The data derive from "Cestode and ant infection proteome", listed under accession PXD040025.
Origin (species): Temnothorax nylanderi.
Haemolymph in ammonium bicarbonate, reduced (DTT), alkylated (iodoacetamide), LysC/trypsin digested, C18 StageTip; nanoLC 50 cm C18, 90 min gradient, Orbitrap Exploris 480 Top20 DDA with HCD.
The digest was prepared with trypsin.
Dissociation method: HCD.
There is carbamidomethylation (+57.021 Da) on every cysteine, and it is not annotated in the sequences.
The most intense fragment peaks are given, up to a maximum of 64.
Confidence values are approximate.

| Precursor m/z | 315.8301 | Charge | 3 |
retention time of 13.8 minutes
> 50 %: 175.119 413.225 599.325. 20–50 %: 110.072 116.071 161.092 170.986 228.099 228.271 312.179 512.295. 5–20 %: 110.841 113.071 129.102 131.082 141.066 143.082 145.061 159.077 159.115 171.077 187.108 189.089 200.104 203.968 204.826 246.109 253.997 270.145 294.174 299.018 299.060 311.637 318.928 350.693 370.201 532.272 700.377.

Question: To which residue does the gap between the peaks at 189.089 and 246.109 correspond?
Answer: They sit 57.020 apart, and that matches glycine (G) (residue mass 57.021).

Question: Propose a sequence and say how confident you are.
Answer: TSGTSVTHR - 99%

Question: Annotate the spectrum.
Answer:
175.119: y1
312.179: y2
413.225: y3
512.295: y4
599.325: y5
700.377: y6
350.693: y6^2
189.089: b2
246.109: b3
370.201: y7-H2O^2
171.077: b2-H2O
228.099: b3-H2O
161.092: a2
131.082: GT-CO internal
141.066: GT-H2O internal
145.061: SG internal
159.077: GT internal
159.115: SV-CO internal
187.108: SV internal
110.072: Imm-H

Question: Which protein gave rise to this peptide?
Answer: Uncharacterized protein LOC112465267 isoform X1 (LOC112465267, A0A6J1R0J8, Temnothorax curvispinosus), residues 130 to 138 (not unique: other genes encoding it, 1).

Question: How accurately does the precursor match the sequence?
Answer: Computed m/z 315.8298, giving +1.0 ppm error.

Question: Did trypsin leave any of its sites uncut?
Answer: Count: 0.

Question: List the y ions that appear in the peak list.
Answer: y1, y2, y3, y4, y5 and y6.